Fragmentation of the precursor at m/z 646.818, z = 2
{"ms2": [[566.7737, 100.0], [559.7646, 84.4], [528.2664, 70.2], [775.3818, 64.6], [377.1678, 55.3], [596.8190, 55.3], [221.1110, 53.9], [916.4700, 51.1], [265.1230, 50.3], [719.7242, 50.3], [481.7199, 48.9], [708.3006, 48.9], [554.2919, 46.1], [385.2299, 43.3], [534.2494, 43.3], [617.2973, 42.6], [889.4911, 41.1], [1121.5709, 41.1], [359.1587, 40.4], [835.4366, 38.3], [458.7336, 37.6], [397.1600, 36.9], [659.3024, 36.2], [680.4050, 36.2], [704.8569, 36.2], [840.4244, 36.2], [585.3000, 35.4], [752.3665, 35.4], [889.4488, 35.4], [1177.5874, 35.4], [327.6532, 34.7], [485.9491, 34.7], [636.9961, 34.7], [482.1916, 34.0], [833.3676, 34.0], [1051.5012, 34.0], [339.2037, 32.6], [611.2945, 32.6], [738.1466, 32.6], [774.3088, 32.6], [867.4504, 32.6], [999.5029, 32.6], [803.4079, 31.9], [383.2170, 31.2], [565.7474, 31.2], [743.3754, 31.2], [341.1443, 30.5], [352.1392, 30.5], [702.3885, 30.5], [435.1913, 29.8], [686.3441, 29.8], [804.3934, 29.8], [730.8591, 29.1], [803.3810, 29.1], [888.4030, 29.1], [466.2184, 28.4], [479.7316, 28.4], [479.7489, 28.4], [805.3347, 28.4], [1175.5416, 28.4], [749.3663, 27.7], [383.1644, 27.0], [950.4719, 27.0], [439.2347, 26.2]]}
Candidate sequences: {"AAVYNHFISDGV": "very high"}
Mods: none
Formula: C59H85N15O18
Calculated monoisotopic mass: 1291.6197 Da
Intensity explained: 23%
Bond coverage: 6 of 11
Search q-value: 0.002
Source protein: Complement C3 (C3, Q2UVX4)
Measured neutral mass: 1291.621 Da
Specificity: one end was not made by the enzyme
What each peak is: 359.16 is y4-H2O, 377.17 is y4, 458.73 is b8^2+, 559.76 is b10^2+, 566.77 is y10-H2O^2+, 611.29 is y11^2+, 775.38 is a7, 803.38 is b7, 916.47 is b8, 1051.50 is y9, 1175.54 is b11

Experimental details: The analysed material came from Bos taurus. Sample details: material: feces; setting: rewilded free-ranging herd, forest and coastal foraging; extract: microbial cell protein, in-gel tryptic digest. Proteins were proteolysed with trypsin. Note that the instrument was timsTOF Pro.